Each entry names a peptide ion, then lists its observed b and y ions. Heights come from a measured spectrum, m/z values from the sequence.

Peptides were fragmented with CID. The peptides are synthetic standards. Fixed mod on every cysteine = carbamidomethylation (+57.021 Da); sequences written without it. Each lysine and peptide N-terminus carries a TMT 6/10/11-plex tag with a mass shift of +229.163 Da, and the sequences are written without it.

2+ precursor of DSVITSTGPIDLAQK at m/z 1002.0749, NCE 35
345.197	38	b1
376.276	15	y1
432.229	25	b2
504.334	26	y2
531.298	52	b3
575.371	23	y3
586.348	2	y9²⁺
629.864	2	y10²⁺
644.382	48	b4
688.456	100	y4
736.930	2	y12²⁺
745.429	35	b5
786.464	3	y13²⁺
803.482	19	y5
832.461	20	b6
916.567	18	y6
933.509	27	b7
990.531	11	b8
1013.619	23	y7
1070.641	62	y8
1087.583	1	b9
1171.688	27	y9
1200.667	14	b10
1258.720	37	y10
1315.694	63	b11
1359.768	56	y11
1428.778	9	b12
1472.852	23	y12
1499.815	8	b13
1571.921	3	y13
1627.874	8	b14
1658.953	31	y14

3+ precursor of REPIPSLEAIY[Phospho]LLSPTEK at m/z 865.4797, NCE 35
352.213	1	y4²⁺
363.229	2	b4²⁺
376.276	31	y1
386.271	3	b1
395.729	1	y5²⁺
452.271	2	y6²⁺
455.271	2	b6²⁺
505.318	5	y2
508.813	2	y7²⁺
511.813	2	b7²⁺
515.314	4	b2
576.335	15	b8²⁺
606.366	8	y3
611.853	12	b9²⁺
612.367	9	b3
630.328	4	y8²⁺
668.395	25	b10²⁺
686.870	11	y9²⁺
703.419	71	y4
722.389	6	y10²⁺
725.451	21	b4
789.910	46	b11²⁺
790.451	100	y5
822.503	18	b5
843.452	39	y12²⁺
846.452	75	b12²⁺
886.968	3	y13²⁺
902.994	32	b13²⁺
903.535	48	y6
909.536	3	b6
935.494	5	y14²⁺
946.510	26	b14²⁺
992.036	6	y15²⁺
995.037	4	b15²⁺
1016.619	10	y7
1022.620	10	b7
1040.563	2	y16²⁺
1045.560	9	b16²⁺
1105.084	2	y17²⁺
1110.082	8	b17²⁺
1151.662	6	b8
1222.699	5	b9
1259.649	8	y8
1335.783	2	b10
1372.733	4	y9
1443.770	9	y10
1572.812	7	y11

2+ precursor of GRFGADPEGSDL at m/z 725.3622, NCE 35
391.182	1	y4
417.227	64	b6²⁺
465.753	14	b7²⁺
530.275	14	b8²⁺
558.785	7	b9²⁺
602.301	3	b10²⁺
617.278	71	y6
659.815	43	b11²⁺
833.447	100	b6
1116.564	3	b9

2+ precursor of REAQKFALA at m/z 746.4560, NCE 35
386.271	5	b1
515.314	4	b2
536.337	11	b5²⁺
586.351	2	b3
609.872	36	b6²⁺
645.390	100	b7²⁺
701.932	52	b8²⁺
714.410	5	b4
778.502	4	y5
906.561	2	y6
977.598	9	y7
1106.641	8	y8
1289.773	1	b7

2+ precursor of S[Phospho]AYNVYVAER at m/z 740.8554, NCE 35
304.162	7	y2
375.199	26	y3
397.169	41	b1
468.206	6	b2
474.267	32	y4
507.256	2	y8²⁺
631.269	40	b3
637.330	65	y5
736.399	15	y6
745.312	6	b4
844.380	53	b5
850.442	52	y7
1007.444	40	b6
1013.505	46	y8
1084.542	100	y9
1106.512	52	b7
1177.549	19	b8
1306.592	35	b9

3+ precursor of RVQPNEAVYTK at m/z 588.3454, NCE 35
307.203	3	b3²⁺
320.697	2	y3²⁺
376.276	19	y1
386.271	2	b1
412.751	9	b5²⁺
477.323	100	y2
485.340	2	b2
512.790	62	b7²⁺
562.325	48	b8²⁺
575.819	3	y8²⁺
613.398	5	b3
639.848	3	y9²⁺
640.387	68	y3
643.856	16	b9²⁺
694.380	4	b10²⁺
739.455	21	y4
810.492	13	y5
824.494	2	b5
939.535	2	y6
953.537	4	b6
1024.574	9	b7
1123.642	7	b8
1150.631	1	y8